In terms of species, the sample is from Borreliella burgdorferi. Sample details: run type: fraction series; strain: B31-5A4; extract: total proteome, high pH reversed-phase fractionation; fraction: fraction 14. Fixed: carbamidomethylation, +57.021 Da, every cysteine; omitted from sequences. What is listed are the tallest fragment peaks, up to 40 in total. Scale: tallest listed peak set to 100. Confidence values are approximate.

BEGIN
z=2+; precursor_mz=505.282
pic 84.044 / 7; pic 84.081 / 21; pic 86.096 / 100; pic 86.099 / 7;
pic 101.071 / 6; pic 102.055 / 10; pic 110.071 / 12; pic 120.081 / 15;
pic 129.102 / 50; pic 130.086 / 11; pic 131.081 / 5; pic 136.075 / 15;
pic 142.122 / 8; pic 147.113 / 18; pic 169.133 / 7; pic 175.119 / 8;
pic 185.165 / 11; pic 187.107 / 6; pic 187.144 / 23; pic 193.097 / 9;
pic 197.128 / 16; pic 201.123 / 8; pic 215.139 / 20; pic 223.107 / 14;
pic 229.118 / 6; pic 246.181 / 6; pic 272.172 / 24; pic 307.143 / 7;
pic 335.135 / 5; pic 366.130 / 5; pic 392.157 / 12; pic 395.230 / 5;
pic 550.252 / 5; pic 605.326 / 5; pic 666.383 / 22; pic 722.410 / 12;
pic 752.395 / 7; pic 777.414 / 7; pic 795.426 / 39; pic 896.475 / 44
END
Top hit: unassigned